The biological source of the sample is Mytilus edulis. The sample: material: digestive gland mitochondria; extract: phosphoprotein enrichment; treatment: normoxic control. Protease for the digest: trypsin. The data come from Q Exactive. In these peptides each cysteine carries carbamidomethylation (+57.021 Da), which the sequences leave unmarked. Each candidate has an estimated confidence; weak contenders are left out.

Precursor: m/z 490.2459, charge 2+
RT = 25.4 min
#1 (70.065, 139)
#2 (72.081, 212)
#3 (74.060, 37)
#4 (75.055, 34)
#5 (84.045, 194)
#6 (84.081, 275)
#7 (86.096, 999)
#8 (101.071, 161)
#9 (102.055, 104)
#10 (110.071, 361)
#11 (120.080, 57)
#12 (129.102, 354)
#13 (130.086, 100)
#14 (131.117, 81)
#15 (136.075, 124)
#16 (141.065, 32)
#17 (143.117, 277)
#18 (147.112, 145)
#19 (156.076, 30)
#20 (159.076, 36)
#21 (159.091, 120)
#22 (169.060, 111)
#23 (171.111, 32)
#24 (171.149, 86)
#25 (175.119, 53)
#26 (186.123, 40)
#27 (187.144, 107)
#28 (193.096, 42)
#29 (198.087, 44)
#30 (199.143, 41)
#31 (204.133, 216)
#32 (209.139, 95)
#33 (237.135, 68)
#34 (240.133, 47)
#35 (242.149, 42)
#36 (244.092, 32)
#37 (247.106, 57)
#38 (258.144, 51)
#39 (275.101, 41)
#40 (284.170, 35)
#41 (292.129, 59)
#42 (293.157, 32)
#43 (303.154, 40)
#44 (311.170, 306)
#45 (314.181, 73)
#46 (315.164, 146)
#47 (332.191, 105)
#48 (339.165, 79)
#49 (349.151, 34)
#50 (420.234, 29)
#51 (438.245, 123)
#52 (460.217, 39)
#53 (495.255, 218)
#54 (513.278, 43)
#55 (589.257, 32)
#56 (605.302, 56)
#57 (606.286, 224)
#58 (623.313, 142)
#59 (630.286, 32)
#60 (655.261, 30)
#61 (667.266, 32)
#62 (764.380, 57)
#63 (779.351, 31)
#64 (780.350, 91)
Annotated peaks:
y1 +K: 147.112
y2 +G: 204.133
y3 +Q: 332.191
y4 +Y: 495.255
y5 +Q: 623.313
b3 +EGG: 244.092
y1-H2O: 129.102
y1-NH3: 130.086
y2-H2O: 186.123
y3-H2O: 314.181
y3-NH3: 315.164
y5-NH3: 606.286
b2-H2O: 169.060
b4-H2O: 339.165
b6-H2O: 630.286
a1: 102.055
a2: 159.076
internal YQG: 349.151
immonium E-H2O: 84.045
immonium K-NH3: 84.081
immonium L/I: 86.096
immonium Q: 101.071
immonium Y: 136.075
Call: EGGIQYQGK
Chance of being right: 99%
Chemical formula: C42H66N12O15 | Calculated monoisotopic mass: 978.4771 Da | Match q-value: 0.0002 | Protein's organism: Mytilus edulis | Order taken from the database: E1-G3